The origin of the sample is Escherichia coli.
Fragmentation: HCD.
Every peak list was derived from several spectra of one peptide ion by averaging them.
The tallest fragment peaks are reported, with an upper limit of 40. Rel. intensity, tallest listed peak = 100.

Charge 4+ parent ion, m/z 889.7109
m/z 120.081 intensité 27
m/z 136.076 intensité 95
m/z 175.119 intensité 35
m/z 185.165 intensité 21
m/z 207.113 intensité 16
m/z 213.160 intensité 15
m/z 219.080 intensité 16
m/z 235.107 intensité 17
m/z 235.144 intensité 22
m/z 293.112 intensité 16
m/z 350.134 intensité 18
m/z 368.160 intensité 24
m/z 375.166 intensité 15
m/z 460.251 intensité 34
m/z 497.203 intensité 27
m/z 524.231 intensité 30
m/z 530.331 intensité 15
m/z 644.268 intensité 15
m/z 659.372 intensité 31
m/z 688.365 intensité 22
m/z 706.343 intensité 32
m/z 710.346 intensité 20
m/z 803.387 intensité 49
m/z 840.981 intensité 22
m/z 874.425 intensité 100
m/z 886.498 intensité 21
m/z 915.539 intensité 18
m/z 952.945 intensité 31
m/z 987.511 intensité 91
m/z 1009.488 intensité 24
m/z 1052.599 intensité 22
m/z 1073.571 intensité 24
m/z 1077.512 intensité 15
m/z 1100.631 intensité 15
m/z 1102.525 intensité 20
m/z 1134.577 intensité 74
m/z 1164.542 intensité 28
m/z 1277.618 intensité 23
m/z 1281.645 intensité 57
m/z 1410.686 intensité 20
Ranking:
1) VYDALYQTITNGAPNYVKESEVLTNLEILER (60%)
2) something unlisted (40%)
Fragment assignments: 136.076 (imm. Y), 175.119 (y1), 659.372 (y5), 1073.571 (y18(2+)), 235.144 (a2), 886.498 (y7), 1410.686 (b13), 350.134 (int YDA), 375.166 (int PNY), 530.331 (y4), 1100.631 (y9)